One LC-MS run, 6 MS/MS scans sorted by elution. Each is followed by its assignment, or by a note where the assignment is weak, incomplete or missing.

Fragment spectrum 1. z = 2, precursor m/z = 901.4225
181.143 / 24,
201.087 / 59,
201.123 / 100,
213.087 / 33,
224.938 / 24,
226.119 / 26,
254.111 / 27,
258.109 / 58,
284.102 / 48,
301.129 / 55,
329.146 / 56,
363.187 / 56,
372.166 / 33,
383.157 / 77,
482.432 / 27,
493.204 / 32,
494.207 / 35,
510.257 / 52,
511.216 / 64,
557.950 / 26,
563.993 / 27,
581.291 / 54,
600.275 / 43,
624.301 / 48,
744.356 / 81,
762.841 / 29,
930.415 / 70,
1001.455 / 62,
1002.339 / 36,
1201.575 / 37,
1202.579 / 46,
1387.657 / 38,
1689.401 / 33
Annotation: 201.123 -> a2, 258.109 -> int. AGE, 363.187 -> y3, 372.166 -> int. WNA, 510.257 -> y4, 511.216 -> int. EYAF, 581.291 -> y5, 600.275 -> b5, 744.356 -> y6, 930.415 -> y8, 1001.455 -> y9, 1201.575 -> y11, 1202.579 -> y11 M+1
Candidate: DIWNASLAGEYAFSEK via the M+1 peak (0.75) / DIWN(deam)ASLAGEYAFSEK (0.10)
Species: Chlorobaculum tepidum

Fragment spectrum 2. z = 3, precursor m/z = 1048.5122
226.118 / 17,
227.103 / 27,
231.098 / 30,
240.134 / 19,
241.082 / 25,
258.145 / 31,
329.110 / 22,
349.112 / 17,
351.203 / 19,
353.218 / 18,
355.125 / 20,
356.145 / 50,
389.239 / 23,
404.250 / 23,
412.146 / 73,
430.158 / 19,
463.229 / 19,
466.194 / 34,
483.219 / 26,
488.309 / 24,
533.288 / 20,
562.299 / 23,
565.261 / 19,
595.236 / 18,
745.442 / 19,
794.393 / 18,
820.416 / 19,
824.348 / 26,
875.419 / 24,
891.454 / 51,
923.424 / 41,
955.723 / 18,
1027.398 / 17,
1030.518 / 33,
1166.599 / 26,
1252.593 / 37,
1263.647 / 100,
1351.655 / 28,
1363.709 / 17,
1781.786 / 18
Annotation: 231.098 -> a2, 241.082 -> b2-H2O, 258.145 -> y2-H2O, 355.125 -> b3-H2O, 356.145 -> int. PEE, 389.239 -> y3, 412.146 -> b4-H2O, 430.158 -> b4, 463.229 -> int. PVEH, 488.309 -> y4, 562.299 -> int. PVEHV, 745.442 -> y7, 1166.599 -> y10, 1263.647 -> y11
Candidate: EENGVTMEPVEHVTIDVPEEYTGVVIEK via the M+1 peak (0.60)

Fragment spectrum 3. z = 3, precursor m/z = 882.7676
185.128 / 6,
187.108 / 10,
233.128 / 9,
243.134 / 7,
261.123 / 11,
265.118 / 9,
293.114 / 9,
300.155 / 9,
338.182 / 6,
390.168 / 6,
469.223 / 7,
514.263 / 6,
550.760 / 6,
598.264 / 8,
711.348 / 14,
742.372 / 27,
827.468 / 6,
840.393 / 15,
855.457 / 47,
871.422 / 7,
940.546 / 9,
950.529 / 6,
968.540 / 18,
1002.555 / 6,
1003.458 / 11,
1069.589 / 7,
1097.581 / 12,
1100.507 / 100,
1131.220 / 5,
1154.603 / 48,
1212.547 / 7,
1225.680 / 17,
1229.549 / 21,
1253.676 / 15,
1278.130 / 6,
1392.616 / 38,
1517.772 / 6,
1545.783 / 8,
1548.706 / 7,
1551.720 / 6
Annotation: 233.128 -> int. PY-CO, 243.134 -> int. EL, 261.123 -> int. PY, 265.118 -> int. YE-CO, 293.114 -> int. YE, 300.155 -> int. IEG, 338.182 -> y2, 390.168 -> int. YEP, 469.223 -> y3, 514.263 -> b4, 550.760 -> y8++, 598.264 -> y4, 711.348 -> y5, 742.372 -> b6, 840.393 -> y6, 855.457 -> b7, 940.546 -> a8, 950.529 -> b8-H2O, 968.540 -> b8, 1003.458 -> y7, 1069.589 -> a9, 1097.581 -> b9, 1100.507 -> y8, 1154.603 -> b10, 1225.680 -> a11, 1229.549 -> y9, 1253.676 -> b11, 1392.616 -> y10, 1545.783 -> b13, 1548.706 -> y12
Candidate: LREDVELIEGVYEPYELEMYR via the M+1 peak (0.99)
Modifications: none
Chemical formula: C119H181N27O39S
Explained intensity: 89%
Bonds covered: 15 of 20
Species: Chlorobaculum tepidum

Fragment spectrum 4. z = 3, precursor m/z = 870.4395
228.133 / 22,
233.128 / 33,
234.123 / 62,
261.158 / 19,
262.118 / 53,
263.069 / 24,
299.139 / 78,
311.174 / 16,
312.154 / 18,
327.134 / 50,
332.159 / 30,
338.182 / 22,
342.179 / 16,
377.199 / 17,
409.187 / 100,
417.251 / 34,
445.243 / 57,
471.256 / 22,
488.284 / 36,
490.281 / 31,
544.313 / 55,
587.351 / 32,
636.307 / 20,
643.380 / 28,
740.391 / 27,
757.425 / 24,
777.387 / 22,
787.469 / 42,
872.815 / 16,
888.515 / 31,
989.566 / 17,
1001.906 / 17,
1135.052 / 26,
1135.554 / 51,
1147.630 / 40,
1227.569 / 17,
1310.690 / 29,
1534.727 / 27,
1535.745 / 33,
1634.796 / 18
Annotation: 234.123 -> a2, 262.118 -> b2, 342.179 -> int. NNI, 409.187 -> b3, 471.256 -> y4-NH3, 488.284 -> y4, 587.351 -> y5, 787.469 -> y7, 888.515 -> y8, 989.566 -> y9, 1147.630 -> y11, 1310.690 -> y12
Candidate: NFFIGAFAQNTSYGTTTSLVNNIK via the M+1 peak (0.85)
Modifications: none
Chemical formula: C118H178N30O37
Explained intensity: 37%
Bonds covered: 9 of 23
Species: Chlorobaculum tepidum

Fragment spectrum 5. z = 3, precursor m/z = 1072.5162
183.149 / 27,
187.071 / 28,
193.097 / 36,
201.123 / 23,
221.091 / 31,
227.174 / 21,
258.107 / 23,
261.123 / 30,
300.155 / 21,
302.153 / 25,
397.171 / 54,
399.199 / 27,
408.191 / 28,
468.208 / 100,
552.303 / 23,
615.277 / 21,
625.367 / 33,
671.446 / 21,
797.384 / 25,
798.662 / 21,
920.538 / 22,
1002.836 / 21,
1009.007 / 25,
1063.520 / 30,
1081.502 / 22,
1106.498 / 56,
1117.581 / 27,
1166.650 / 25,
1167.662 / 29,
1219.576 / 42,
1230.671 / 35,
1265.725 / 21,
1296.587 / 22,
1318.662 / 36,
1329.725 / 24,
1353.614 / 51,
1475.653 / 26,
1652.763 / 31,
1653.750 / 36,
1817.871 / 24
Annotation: 300.155 -> int. EGL, 302.153 -> int. MIG, 552.303 -> y4, 1081.502 -> y9, 1106.498 -> b10, 1219.576 -> b11, 1296.587 -> y12, 1353.614 -> y13, 1652.763 -> y16
Candidate: LFAKDDETEGLVMIGEIGGSAEEEAAEYIK via the M+1 peak (0.90)
Modifications: none
Chemical formula: C140H220N32O52S
Explained intensity: 24%
Bonds covered: 7 of 29
Species: Chlorobaculum tepidum

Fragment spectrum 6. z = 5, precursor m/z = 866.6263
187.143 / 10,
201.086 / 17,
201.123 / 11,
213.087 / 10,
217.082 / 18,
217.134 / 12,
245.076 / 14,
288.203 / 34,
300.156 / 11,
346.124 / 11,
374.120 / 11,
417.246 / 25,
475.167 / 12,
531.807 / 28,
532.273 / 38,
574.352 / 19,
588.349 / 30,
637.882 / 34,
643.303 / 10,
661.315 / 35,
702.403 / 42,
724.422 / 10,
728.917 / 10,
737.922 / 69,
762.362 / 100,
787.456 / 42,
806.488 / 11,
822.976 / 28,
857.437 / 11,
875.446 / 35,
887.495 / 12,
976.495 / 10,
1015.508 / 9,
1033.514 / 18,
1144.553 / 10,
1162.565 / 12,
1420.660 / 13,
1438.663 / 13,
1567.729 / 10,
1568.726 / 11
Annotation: 201.086 -> int. AE, 217.082 -> int. TD, 245.076 -> int. DE, 288.203 -> y2, 300.156 -> int. AEV, 346.124 -> int. ETD, 374.120 -> int. DEE, 417.246 -> y3, 475.167 -> int. ETDE, 531.807 -> b9++, 532.273 -> y4, 588.349 -> b10++, 637.882 -> b11++, 643.303 -> y5-H2O, 661.315 -> y5, 702.403 -> b12++, 728.917 -> b13-H2O++, 737.922 -> b13++, 762.362 -> y6, 787.456 -> b14++, 806.488 -> b7, 822.976 -> b15++, 857.437 -> y7-H2O, 875.446 -> y7, 887.495 -> b16++, 976.495 -> y8, 1015.508 -> y9-H2O, 1033.514 -> y9, 1144.553 -> y10-H2O, 1162.565 -> y10, 1420.660 -> y12-H2O, 1438.663 -> y12, 1567.729 -> y13-H2O, 1568.726 -> y13-H2O M+1
Candidate: KKAEVLHQQLVEAVAETDEELMNHFFEEGTLTEDELR via the M+1 peak (0.95) / KKAEVLHQQLVEAVAETDEELMN(deam)HFFEEGTLTEDELR (0.05)
Modifications: none
Chemical formula: C188H295N49O66S
Explained intensity: 92%
Bonds covered: 19 of 36
Species: Chlorobaculum tepidum

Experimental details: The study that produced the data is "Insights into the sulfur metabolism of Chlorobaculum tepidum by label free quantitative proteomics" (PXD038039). The sample material stems from Chlorobaculum tepidum TLS. Conditions of this sample: material: whole cell lysate; time: 20 hours post incubation. Digested with trypsin. Fragmentation method: HCD.